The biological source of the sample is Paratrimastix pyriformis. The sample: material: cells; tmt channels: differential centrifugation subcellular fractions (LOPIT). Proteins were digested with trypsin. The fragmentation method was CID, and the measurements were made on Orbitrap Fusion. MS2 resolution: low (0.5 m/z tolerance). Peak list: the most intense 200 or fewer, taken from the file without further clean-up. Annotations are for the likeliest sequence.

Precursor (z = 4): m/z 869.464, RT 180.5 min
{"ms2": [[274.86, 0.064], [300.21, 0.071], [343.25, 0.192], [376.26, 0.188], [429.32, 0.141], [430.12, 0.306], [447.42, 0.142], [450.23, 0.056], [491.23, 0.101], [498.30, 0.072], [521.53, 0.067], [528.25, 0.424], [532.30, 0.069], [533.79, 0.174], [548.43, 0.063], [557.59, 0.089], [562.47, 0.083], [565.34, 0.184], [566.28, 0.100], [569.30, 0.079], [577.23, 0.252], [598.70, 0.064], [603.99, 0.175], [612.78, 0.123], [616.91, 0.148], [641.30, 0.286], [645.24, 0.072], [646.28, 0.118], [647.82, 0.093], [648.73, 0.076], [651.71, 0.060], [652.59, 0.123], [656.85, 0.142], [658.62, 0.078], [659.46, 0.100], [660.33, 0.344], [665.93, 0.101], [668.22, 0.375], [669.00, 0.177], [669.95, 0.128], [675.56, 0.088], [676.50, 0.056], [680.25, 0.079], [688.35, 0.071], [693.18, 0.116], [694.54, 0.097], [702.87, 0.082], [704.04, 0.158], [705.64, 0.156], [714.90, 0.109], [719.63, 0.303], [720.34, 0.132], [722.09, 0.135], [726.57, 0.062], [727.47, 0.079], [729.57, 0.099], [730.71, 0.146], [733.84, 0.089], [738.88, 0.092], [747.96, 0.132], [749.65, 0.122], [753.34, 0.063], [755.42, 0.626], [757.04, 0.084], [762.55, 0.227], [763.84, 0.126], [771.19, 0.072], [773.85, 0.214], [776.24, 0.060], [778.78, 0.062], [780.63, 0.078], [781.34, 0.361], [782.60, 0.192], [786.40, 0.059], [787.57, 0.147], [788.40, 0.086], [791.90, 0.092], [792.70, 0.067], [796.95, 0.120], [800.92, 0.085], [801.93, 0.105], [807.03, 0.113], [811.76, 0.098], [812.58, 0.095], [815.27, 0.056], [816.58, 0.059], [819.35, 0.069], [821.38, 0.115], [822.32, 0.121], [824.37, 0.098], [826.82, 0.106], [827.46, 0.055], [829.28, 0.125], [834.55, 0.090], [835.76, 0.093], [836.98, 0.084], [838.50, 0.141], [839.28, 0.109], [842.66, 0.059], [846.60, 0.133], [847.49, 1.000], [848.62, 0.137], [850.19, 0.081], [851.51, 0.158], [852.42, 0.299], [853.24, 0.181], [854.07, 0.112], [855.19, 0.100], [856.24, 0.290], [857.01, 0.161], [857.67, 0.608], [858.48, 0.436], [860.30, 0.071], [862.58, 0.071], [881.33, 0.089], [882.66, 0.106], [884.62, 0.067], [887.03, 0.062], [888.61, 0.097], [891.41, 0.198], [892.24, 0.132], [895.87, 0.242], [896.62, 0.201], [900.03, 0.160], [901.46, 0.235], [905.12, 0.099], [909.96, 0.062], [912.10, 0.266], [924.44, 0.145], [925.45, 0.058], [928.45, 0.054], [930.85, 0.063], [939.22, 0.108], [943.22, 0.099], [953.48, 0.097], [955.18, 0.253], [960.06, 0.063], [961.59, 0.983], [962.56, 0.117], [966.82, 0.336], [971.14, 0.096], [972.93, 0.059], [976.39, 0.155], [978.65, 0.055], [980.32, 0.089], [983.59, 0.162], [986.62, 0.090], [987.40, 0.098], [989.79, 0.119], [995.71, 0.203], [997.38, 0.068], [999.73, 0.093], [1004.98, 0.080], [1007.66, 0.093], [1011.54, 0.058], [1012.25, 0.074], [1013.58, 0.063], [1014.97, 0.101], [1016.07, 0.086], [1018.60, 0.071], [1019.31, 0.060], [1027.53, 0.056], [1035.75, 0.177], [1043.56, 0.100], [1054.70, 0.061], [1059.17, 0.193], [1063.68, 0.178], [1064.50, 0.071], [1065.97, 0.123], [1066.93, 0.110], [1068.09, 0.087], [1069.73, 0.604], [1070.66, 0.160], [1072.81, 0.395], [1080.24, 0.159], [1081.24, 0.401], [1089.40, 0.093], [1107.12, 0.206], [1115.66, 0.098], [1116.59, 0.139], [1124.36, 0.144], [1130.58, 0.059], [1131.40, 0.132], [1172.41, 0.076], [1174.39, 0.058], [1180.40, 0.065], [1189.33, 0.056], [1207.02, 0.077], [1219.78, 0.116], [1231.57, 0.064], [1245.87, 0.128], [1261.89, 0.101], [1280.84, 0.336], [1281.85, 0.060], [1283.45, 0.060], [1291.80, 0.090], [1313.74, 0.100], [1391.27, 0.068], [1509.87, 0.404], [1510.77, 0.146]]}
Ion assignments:
450.23,y3 +FQR
565.34,y4 +N(+0.98)
693.18,y5 +Q
953.48,y7 +FL
1054.70,y8 +T
847.49,y15(2+)
912.10,y16(2+) +E
976.39,y17(2+) +E
1012.25,y18(2+) +A
1069.73,y19(2+) +D
343.25,b1 +(+229.16)-L
569.30,b3 +LL
995.71,b7
1261.89,b23(2+)
978.65,b7-17
966.82,b17-18(2+)
Match: (+229.16)-LLLNQIAAGTLDAEEPAPSSLSTFLQN(+0.98)FQR
Conf.: 40%
Other possibilities: (+229.16)-LLLNQIAAGTLDAEEPAPSSLSTFLQNFQ(+0.98)R - 40%; (+229.16)-LLLNQIAAGTLDAEEPAPSSLSTFLQ(+0.98)NFQR - 5%
The doubt is over which residue is modified.
Protein match: E3 ubiquitin-protein ligase HERC2 (PAPYR_6903, A0ABQ8UH86)
Position in protein: 433-462
Organism: Paratrimastix pyriformis
Neutral mass: 3473.827 Da